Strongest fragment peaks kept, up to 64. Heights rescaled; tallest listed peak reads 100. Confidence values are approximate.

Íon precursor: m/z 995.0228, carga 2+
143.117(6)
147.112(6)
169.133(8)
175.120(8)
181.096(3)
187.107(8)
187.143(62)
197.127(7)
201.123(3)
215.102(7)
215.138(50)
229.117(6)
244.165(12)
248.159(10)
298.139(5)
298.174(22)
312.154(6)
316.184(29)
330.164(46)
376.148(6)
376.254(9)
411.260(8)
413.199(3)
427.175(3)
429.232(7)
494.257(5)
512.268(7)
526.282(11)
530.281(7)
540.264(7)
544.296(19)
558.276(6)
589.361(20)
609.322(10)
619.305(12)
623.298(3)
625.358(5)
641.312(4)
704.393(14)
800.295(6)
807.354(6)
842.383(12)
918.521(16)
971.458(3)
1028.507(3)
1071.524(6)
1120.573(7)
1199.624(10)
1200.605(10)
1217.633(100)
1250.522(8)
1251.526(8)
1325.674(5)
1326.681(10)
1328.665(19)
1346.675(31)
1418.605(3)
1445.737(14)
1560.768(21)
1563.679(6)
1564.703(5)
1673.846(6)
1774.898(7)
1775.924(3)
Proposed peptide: TITLDVEPSDTIDNVKTK
Conf.: 0.99
Could also be: -
Elemental formula: C85H145N21O33
Monoisotopic mass: 1988.0314 Da
Mass error: -0.2 ppm
Intensity explained: 77%
Bonds covered: 13 of 17
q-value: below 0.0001
Observed mass: 1988.031 Da
Order not shown by the fragments: T1-I2, S9-D10, T11-I12, N14-V15
Fragment annotation: 147.112 [y1] | 187.107 [int. DV-CO] | 187.143 [a2] | 197.127 [b2-H2O] | 201.123 [int. LD-CO] | 215.102 [int. DV] | 215.138 [b2] | 229.117 [int. LD] | 248.159 [y2] | 298.174 [b3-H2O] | 312.154 [int. TLD-H2O] | 316.184 [b3] | 330.164 [int. TLD] | 376.254 [y3] | 411.260 [b4-H2O] | 413.199 [int. VEPS] | 429.232 [int. TLDV] | 526.282 [b5-H2O] | 544.296 [b5] | 589.361 [y5] | 609.322 [y11^2] | 625.358 [b6-H2O] | 704.393 [y6] | 918.521 [y8] | 1071.524 [b10] | 1120.573 [y10] | 1199.624 [y11-H2O] | 1200.605 [y11-NH3] | 1217.633 [y11] | 1328.665 [y12-H2O] | 1346.675 [y12] | 1445.737 [y13] | 1560.768 [y14] | 1673.846 [y15] | 1774.898 [y16]

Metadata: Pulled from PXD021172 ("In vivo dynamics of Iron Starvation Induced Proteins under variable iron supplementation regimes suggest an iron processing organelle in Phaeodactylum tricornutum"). The origin of the sample is Phaeodactylum tricornutum. Experimental condition: material: cells. Proteolytic enzyme: trypsin. The experiment used Q Exactive Plus as its mass spectrometer.